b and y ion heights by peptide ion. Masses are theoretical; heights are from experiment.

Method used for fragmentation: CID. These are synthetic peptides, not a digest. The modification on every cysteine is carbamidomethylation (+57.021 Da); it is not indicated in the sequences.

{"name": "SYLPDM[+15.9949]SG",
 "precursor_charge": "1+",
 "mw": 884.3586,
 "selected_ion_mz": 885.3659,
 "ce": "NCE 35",
 "mz_values": [310.1067,522.1865,635.2705,723.3018,810.3339],
 "intensity_values": [1,100,25,7,5],
 "ann": ["y3","y5","y6","b6","b7"]}

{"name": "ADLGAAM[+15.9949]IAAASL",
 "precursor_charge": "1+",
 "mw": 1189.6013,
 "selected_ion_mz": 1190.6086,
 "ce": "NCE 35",
 "mz_values": [499.2511,545.3293,646.2865,692.3647,759.3705,763.4019,830.4077,891.4604,901.4448,972.4819,1004.5445,1059.5139],
 "intensity_values": [1,3,3,3,19,1,20,1,40,100,3,52],
 "ann": ["b6","y6","b7","y7","b8","y8","b9","y10","b10","b11","y11","b12"]}

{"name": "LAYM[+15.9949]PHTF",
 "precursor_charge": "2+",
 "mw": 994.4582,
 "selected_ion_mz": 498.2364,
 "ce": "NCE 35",
 "mz_values": [166.0863,185.1284,267.1339,324.6441,348.1918,404.1928,406.1758,415.6969,441.6944,501.2456,648.2810,729.3389,811.3444,830.3865,882.3815],
 "intensity_values": [11,20,9,1,13,5,100,16,9,3,17,4,70,5,12],
 "ann": ["y1","b2","y2","y5²⁺","b3","y3","y6²⁺","b7²⁺","y7²⁺","y4","y5","b6","y6","b7","y7"]}

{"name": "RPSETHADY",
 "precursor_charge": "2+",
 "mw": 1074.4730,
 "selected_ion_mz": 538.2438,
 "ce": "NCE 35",
 "mz_values": [182.0812,254.1611,297.1081,341.1932,354.6748,368.1452,390.1934,447.7068,460.1932,470.2358,505.2041,571.2834,606.2518,708.3423,779.3795,919.3792],
 "intensity_values": [3,2,3,11,24,3,22,100,10,9,6,7,4,13,8,2],
 "ann": ["y1","b2","y2","b3","b6²⁺","y3","b7²⁺","b8²⁺","y8²⁺","b4","y4","b5","y5","b6","b7","y8"]}

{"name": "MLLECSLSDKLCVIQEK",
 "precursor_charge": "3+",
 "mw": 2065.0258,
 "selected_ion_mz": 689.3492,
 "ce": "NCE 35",
 "mz_values": [245.1318,358.2159,388.7022,404.2140,445.2442,487.2585,509.2917,517.2980,566.8052,589.2832,610.3212,616.3665,645.8253,647.2891,666.8632,710.3792,725.8406,734.3212,775.3748,776.3971,790.3945,831.9168,847.4052,854.9158,889.4811,895.9461,911.4579,934.4373,960.4674,967.9999,1049.4642],
 "intensity_values": [6,4,2,2,1,4,2,5,2,4,8,7,8,5,11,9,3,2,5,7,22,5,5,38,5,2,100,4,4,19,1],
 "ann": ["b2","b3","y6²⁺","y3","y7²⁺","b4","y8²⁺","y4","y9²⁺","b10²⁺","y10²⁺","y5","b11²⁺","b5","y11²⁺","y12²⁺","b12²⁺","b6","b13²⁺","y6","y13²⁺","b14²⁺","b7","y14²⁺","y7","b15²⁺","y15²⁺","b8","b16²⁺","y16²⁺","b9"]}

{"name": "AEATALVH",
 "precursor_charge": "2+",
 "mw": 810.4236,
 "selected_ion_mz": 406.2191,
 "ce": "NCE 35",
 "mz_values": [156.0768,201.0870,255.1452,272.1241,306.1792,368.2292,370.7005,373.1718,439.2664,444.2089,540.3140,557.2930,611.3511,656.3614],
 "intensity_values": [2,51,4,13,1,8,4,7,13,4,24,2,100,1],
 "ann": ["y1","b2","y2","b3","y6²⁺","y3","y7²⁺","b4","y4","b5","y5","b6","y6","b7"]}

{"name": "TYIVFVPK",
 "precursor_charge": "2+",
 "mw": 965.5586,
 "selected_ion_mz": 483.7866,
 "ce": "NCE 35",
 "mz_values": [244.1656,245.6548,265.1183,343.2340,351.7311,378.2024,433.2627,477.2708,490.3024,589.3708,624.3392,702.4549,723.4076,820.4603,865.5182],
 "intensity_values": [5,9,47,5,5,13,2,4,3,28,5,100,4,1,1],
 "ann": ["y2","y4²⁺","b2","y3","y6²⁺","b3","y7²⁺","b4","y4","y5","b5","y6","b6","b7","y7"]}

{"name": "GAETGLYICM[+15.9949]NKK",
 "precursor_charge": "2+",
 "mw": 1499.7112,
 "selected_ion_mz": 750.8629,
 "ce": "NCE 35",
 "mz_values": [359.1561,389.2507,416.1776,486.7357,529.2617,536.2861,543.2777,571.7885,622.3123,677.8101,686.8336,692.3250,696.3168,722.3522,805.4091,809.4008,972.4641,1085.5482,1142.5697,1226.5181,1243.6173,1354.6130,1372.6599],
 "intensity_values": [5,5,9,5,18,14,9,18,55,18,45,23,77,14,14,64,100,23,32,5,9,14,5],
 "ann": ["b4","y3","b5","y7²⁺","b6","y4","y8²⁺","y9²⁺","y10²⁺","b12²⁺","y11²⁺","b7","y5","y12²⁺","b8","y6","y7","y8","y9","b11","y10","b12","y11"]}

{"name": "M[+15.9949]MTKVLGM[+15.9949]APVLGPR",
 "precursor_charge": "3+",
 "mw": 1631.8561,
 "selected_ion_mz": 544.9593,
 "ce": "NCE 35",
 "mz_values": [175.1190,271.1765,272.1717,279.0832,304.1508,319.7029,329.1932,355.2214,360.6928,380.1308,389.2035,428.7391,442.2773,457.2498,462.7212,498.2398,508.2258,513.7919,541.3456,563.3260,596.3004,607.2942,627.3735,638.3984,652.8424,677.8974,681.3531,709.4355,720.3783,729.8795,743.4177,777.3997,856.4709,913.4924,924.4351,995.4722],
 "intensity_values": [1,2,3,9,13,53,38,10,1,2,7,12,34,13,27,58,6,6,2,5,20,17,10,100,28,50,3,20,13,5,12,5,2,4,5,24],
 "ann": ["y1","y5²⁺","y2","b2","b5²⁺","y6²⁺","y3","y7²⁺","b6²⁺","b3","b7²⁺","y8²⁺","y4","y9²⁺","b8²⁺","b9²⁺","b4","y10²⁺","y5","y11²⁺","b11²⁺","b5","y12²⁺","y6","b12²⁺","y13²⁺","b13²⁺","y7","b6","b14²⁺","y14²⁺","b7","y8","y9","b8","b9"]}

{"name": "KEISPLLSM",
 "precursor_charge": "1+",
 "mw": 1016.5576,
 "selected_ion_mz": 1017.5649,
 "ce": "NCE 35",
 "mz_values": [350.1744,371.2289,458.2609,463.2585,555.3137,560.3112,647.3433,668.3978,760.4274,781.4818,868.5139,889.4699],
 "intensity_values": [2,7,10,2,4,43,16,24,2,100,47,3],
 "ann": ["y3","b3","b4","y4","b5","y5","y6","b6","y7","b7","b8","y8"]}

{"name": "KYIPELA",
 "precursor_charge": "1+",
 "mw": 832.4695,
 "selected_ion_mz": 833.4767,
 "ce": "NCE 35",
 "mz_values": [292.1656,405.2496,429.2344,502.3024,542.3184,631.3450,705.3818,744.4291],
 "intensity_values": [1,32,100,1,19,20,4,73],
 "ann": ["b2","b3","y4","b4","y5","b5","y6","b6"]}

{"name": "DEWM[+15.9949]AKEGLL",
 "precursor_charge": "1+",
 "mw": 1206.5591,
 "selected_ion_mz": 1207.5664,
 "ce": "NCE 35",
 "mz_values": [431.2500,559.3450,578.1915,630.3821,649.2286,777.4175,906.3662,963.4968,1076.4717,1092.5394],
 "intensity_values": [9,18,26,16,43,18,61,50,100,34],
 "ann": ["y4","y5","b4","y6","b5","y7","b7","y8","b9","y9"]}